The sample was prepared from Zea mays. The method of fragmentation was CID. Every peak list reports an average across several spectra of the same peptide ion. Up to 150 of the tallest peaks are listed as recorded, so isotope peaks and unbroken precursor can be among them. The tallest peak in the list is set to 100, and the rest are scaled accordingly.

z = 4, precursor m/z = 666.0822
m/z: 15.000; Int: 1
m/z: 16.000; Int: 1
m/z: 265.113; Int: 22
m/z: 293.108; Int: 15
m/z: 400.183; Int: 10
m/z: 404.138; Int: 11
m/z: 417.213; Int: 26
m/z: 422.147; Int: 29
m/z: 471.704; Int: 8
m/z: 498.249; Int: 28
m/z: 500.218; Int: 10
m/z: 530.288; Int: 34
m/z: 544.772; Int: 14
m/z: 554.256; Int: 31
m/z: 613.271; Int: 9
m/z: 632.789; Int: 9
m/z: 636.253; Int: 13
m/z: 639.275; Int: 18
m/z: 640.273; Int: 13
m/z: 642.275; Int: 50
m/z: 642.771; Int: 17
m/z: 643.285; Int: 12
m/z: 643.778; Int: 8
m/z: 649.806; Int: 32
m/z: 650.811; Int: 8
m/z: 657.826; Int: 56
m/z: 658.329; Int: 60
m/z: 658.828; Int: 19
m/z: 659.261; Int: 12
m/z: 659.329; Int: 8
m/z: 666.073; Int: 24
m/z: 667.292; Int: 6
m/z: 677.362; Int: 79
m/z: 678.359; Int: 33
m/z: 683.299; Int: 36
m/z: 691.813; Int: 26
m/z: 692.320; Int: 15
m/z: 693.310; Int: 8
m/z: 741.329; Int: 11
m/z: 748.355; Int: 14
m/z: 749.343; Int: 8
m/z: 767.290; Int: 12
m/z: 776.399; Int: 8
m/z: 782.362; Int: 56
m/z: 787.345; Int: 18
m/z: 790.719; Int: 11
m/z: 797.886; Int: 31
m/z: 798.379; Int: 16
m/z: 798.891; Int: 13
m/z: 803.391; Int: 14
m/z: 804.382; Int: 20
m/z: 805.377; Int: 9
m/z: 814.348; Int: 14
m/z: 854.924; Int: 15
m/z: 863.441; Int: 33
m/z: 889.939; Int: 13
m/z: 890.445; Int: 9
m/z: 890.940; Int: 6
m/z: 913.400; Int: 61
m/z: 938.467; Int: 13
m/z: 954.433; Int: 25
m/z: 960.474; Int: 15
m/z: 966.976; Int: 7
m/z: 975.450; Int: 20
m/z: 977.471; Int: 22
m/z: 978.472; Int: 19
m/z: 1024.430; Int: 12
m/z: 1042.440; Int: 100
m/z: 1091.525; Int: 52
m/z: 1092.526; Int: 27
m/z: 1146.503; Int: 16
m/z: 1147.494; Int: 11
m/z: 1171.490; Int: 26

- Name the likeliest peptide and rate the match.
  1. YQHAGTAGPALVLVHGFGANSDHWR, probability 0.99

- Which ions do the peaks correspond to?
  y8 2+ at 471.704, y3 at 498.249, b4 at 500.218, y4 at 613.271, y11 2+ at 642.275, y11 2+ iso1 at 642.771, precursor 4+ at 666.073, y12 2+ at 691.813, y12 2+ iso1 at 692.320, y13 2+ at 748.355, y23 3+ at 790.719, y14 2+ at 797.886, y14 2+ iso1 at 798.379, y14 2+ iso2 at 798.891, y6 at 814.348, y16 2+ at 889.939, y16 2+ iso1 at 890.445, y16 2+ iso2 at 890.940, y17 2+ at 938.467, b10 at 954.433, y18 2+ at 966.976, y10 at 1146.503, y10 iso1 at 1147.494